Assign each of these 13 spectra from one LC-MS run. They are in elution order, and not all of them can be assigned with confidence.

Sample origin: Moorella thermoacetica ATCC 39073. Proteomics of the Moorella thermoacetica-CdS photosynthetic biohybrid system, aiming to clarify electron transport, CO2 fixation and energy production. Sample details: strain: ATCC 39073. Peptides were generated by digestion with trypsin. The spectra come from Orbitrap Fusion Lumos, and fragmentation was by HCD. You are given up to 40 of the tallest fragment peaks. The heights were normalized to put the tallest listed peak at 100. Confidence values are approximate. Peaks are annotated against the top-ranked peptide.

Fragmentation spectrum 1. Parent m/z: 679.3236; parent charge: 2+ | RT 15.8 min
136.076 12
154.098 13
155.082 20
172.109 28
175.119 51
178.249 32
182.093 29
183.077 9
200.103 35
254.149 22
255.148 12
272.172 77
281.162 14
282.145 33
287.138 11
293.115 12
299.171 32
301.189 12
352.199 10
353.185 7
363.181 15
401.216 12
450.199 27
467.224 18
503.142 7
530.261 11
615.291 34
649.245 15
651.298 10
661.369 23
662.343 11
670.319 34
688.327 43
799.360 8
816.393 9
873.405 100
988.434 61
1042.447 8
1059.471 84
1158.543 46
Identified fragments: 172.109 a2, 175.119 y1, 182.093 b2-H2O, 183.077 b2-NH3, 200.103 b2, 255.148 y2-NH3, 272.172 y2, 281.162 b3-H2O, 282.145 b3-NH3, 287.138 QGT internal, 299.171 b3, 352.199 b4-H2O, 353.185 b4-NH3, 401.216 y3, 467.224 b5-H2O, 530.261 y4, 615.291 y12++, 670.319 b7, 688.327 y6, 799.360 y7-NH3, 816.393 y7, 873.405 y8, 988.434 y9, 1042.447 y10-NH3, 1059.471 y10, 1158.543 y11
Best candidate: QAVAN(+0.98)GQGTEEPR
Confidence: 99%
Other contenders: none close

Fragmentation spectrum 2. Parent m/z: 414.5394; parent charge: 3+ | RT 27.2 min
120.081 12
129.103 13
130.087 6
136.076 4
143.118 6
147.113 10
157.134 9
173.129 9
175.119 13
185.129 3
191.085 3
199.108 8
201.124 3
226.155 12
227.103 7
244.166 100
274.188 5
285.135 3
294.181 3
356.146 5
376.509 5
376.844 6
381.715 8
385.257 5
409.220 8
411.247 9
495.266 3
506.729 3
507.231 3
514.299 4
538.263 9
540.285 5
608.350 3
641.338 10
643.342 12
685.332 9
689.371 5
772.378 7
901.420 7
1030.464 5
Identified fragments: 175.119 y1, 274.188 y2, 376.509 y9+++, 376.844 y9+++ iso1, 411.247 y3, 506.729 y8-H2O++, 507.231 y8-H2O++ iso1, 540.285 y4, 641.338 y5, 772.378 y6, 901.420 y7, 1030.464 y8
Best candidate: LPEEMTEHVR picked at isotope +1
Confidence: 99%
Other contenders: none close

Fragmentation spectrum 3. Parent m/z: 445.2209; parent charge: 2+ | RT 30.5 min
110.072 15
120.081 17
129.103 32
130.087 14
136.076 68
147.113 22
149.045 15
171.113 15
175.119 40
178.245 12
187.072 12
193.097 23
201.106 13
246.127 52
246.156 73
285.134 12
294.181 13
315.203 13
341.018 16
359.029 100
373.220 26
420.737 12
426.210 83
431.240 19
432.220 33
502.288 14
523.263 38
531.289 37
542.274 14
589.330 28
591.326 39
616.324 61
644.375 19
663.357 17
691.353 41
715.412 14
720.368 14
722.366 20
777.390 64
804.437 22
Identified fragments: 175.119 y1, 246.127 a2, 502.288 y4, 616.324 y5
Best candidate: C(+57.02)INVMPR
Confidence: 55%
Other contenders: ETQGLDAR [15%]; other [30%]
The evidence is split between these peptides.

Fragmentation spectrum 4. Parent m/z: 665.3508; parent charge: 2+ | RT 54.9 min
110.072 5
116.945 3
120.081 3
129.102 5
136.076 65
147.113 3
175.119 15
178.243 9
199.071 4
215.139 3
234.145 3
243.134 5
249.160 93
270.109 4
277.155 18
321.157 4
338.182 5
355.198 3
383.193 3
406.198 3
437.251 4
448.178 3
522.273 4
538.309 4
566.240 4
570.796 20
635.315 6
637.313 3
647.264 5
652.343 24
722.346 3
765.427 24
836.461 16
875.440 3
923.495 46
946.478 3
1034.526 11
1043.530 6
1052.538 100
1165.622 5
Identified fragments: 136.076 immonium Y, 175.119 y1, 215.139 IE-CO internal, 243.134 IE internal, 249.160 a2, 277.155 b2, 321.157 y2-NH3, 338.182 y2, 406.198 b3, 437.251 y3, 635.315 y5-NH3, 652.343 y5, 765.427 y6, 836.461 y7, 923.495 y8, 1034.526 y9-H2O, 1052.538 y9, 1165.622 y10
Best candidate: YIESAINTVYR picked at isotope +1
Confidence: 99%
Other contenders: none close

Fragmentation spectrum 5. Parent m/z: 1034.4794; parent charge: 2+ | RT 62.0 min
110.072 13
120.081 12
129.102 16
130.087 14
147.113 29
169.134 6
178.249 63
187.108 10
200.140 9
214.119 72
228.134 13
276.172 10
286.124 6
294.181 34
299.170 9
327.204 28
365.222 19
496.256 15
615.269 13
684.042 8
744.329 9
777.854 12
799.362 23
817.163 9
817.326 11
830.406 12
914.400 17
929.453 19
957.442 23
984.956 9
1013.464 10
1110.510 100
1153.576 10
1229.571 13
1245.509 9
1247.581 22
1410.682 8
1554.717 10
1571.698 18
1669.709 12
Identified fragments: 110.072 immonium H, 120.081 immonium F, 129.102 y1-H2O, 130.087 y1-NH3, 147.113 y1, 200.140 NL-CO internal, 214.119 b2, 228.134 NL internal, 276.172 y2-H2O, 294.181 y2, 299.170 NLA internal, 327.204 b3, 365.222 y3, 496.256 y4, 777.854 y14++, 799.362 y7, 914.400 y8, 929.453 a9, 957.442 b9, 1013.464 y9, 1110.510 y10, 1153.576 b11, 1229.571 y11-H2O, 1247.581 y11, 1554.717 y14, 1571.698 b15, 1669.709 y15
Best candidate: VNLADGSYHPVDSSEMAFK picked at isotope +1
Confidence: 99%
Other contenders: none close

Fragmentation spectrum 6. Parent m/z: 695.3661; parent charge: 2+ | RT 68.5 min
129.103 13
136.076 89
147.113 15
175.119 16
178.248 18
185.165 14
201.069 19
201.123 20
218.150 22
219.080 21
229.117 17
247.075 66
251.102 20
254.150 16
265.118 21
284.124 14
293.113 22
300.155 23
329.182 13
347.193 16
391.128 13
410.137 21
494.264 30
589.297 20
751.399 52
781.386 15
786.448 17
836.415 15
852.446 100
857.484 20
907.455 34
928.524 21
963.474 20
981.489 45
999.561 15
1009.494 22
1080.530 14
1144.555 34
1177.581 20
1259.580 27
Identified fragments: 136.076 immonium Y, 175.119 y1, 185.165 a2, 284.124 PAD internal, 300.155 ADL internal, 589.297 y10++, 781.386 y6, 1009.494 y8, 1080.530 y9, 1177.581 y10
Best candidate: VLPADLNYSEIR
Confidence: 75%
Other contenders: other [25%]

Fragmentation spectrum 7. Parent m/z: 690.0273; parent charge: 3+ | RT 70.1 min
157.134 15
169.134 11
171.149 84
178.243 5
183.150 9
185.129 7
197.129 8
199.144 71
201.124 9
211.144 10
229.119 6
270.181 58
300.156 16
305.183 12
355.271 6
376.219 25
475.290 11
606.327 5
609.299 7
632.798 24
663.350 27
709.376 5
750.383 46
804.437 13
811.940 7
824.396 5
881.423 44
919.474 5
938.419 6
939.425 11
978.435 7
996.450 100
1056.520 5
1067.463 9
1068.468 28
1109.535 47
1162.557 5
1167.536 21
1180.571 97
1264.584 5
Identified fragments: 201.124 a2, 229.119 b2, 804.437 y7, 811.940 y15++, 919.474 y8, 1056.520 y9
Best candidate: EVTNPLLGSVHDPIYQGAR picked at isotope +2
Confidence: 60%
Other contenders: EVTN(+0.98)PLLGSVHDPIYQGAR picked at isotope +1 [15%]; other [25%]
The extra dalton could be deamidation or an isotope peak.

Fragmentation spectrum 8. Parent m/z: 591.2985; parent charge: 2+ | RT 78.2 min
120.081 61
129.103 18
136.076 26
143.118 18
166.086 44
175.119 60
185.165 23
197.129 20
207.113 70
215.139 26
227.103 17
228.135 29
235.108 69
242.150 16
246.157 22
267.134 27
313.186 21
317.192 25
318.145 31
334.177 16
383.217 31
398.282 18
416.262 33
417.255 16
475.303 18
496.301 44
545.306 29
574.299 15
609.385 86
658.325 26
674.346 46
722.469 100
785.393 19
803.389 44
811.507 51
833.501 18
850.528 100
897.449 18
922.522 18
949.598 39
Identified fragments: 120.081 immonium F, 166.086 y1, 267.134 y2, 658.325 b7, 897.449 b10-H2O
Best candidate: APIM(+15.99)TGALGSTF
Confidence: 75%
Other contenders: other [25%]

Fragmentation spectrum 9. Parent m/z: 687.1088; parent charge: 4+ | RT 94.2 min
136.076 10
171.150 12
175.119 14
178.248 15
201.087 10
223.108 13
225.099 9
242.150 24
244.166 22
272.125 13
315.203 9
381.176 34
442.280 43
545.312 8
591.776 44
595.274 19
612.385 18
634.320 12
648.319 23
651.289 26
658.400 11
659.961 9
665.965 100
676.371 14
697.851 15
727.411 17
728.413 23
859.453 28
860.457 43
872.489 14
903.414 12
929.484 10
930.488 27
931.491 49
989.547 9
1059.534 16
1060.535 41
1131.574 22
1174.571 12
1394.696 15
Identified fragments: 225.099 b2, 244.166 y2, 315.203 y3, 381.176 PPAD internal, 545.312 y5, 591.776 b10++, 595.274 PPADVD internal, 648.319 b11++, 658.400 y6, 676.371 y13++, 697.851 b12++, 872.489 y8, 1394.696 b12
Best candidate: SHGFNIHFNQIVPPADVDVIMVAPK
Confidence: 90%
Other contenders: none close

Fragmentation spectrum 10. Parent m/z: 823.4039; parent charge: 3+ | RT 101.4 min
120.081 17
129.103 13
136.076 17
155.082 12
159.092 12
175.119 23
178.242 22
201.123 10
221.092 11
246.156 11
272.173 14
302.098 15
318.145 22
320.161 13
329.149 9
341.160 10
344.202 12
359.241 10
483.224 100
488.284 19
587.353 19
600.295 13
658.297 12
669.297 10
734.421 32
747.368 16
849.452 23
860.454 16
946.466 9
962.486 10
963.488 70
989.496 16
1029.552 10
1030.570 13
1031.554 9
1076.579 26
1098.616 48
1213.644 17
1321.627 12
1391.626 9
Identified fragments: 120.081 immonium F, 175.119 y1, 246.156 y2, 302.098 N(+0.98)GE internal, 359.241 y3, 488.284 y4, 587.353 y5, 600.295 b5, 734.421 y6, 747.368 b6, 849.452 y7, 860.454 b7, 946.466 y8-NH3, 963.488 y8, 989.496 b8, 1076.579 y9, 1391.626 b12
Best candidate: KLDQDFLETN(+0.98)GEINDFVEIAR picked at isotope +1
Confidence: 90%
Other contenders: none close

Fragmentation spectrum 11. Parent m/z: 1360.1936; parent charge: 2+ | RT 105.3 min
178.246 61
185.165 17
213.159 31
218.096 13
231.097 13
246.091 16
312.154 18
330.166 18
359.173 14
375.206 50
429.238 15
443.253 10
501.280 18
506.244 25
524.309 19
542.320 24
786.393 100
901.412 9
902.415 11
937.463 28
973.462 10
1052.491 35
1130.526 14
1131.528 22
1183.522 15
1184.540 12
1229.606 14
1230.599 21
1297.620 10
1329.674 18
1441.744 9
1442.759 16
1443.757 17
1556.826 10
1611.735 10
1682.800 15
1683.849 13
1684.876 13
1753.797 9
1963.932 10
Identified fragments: 185.165 a2, 213.159 b2, 312.154 VTE-H2O internal, 330.166 VTE internal, 359.173 QVM internal, 375.206 y3, 443.253 IVTE internal, 506.244 y4, 524.309 b5-H2O, 542.320 b5, 937.463 y8, 973.462 y18-H2O++, 1052.491 y9, 1183.522 y10, 1753.797 y16, 1963.932 y18
Best candidate: VIVTEVNPIAAN(+0.98)EALMDGFQVMPMK picked at isotope +1
Confidence: 90%
Other contenders: none close

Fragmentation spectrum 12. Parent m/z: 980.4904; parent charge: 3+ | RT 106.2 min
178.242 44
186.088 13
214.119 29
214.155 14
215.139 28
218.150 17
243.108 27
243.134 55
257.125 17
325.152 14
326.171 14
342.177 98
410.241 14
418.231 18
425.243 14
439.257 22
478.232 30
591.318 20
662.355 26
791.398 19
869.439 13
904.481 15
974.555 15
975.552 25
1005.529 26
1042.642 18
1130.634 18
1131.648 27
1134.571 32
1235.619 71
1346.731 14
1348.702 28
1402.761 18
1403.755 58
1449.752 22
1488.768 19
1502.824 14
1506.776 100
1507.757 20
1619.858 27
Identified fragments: nothing assigned
Best candidate: not identified

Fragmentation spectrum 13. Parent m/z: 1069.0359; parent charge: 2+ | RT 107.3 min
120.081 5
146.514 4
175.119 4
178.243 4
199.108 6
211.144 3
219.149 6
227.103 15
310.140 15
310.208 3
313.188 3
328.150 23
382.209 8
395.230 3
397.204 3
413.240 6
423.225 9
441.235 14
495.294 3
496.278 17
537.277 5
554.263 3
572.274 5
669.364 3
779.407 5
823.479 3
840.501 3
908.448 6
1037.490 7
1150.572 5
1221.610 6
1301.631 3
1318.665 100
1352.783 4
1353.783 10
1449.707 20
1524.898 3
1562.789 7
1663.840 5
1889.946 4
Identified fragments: 120.081 immonium F, 175.119 y1, 199.108 PE-CO internal, 219.149 a2, 227.103 PE internal, 310.140 PET-H2O internal, 328.150 PET internal, 441.235 PETL internal, 537.277 y4, 572.274 PETLM internal, 669.364 b6-H2O, 779.407 y6, 908.448 y7, 1037.490 y8, 1150.572 y9, 1221.610 y10, 1301.631 y11-NH3, 1318.665 y11, 1449.707 y12, 1562.789 y13, 1663.840 y14, 1889.946 y16
Best candidate: FVPETLMPALEEIEQAYR picked at isotope +1
Confidence: 99%
Other contenders: none close